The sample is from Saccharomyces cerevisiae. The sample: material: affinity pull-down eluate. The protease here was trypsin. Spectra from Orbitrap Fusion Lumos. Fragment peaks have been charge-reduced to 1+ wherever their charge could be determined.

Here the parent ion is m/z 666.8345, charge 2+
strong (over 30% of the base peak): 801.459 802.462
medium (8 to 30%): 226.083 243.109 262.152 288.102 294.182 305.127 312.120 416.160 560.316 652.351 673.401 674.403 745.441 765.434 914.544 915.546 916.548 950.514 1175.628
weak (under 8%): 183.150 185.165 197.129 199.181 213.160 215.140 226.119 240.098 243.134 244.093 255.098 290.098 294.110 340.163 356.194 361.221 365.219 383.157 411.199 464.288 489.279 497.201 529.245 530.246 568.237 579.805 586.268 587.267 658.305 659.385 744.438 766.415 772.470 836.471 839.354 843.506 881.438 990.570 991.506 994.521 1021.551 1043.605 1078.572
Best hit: [Formyl]-EPGANAIGMVAFK
Match confidence: 0.90
Chemical formula: C59H93N15O18S
Calculated monoisotopic mass: 1331.6544 Da
Mass error: +0.1 ppm
Explained intensity: 20%
Bonds covered: 10 of 12
Source protein: Acetyl-CoA carboxylase (ACC1, Q00955)
Protein positions: 1556-1568
Protein's organism: Saccharomyces cerevisiae
Observed mass: 1331.654 Da
Stretches of unproven order: G8-M9, F12-K13
Peaks accounted for:
652.351,y6
950.514,y9
294.182,y2
312.120,b3
1175.628,y12
765.434,y7
836.471,y8
568.237,b6
365.219,y3
1078.572,y11
255.098,b2
294.110,b3-H2O
383.157,b4
1021.551,y10
464.288,y4
579.805,y12-NH3++
497.201,b5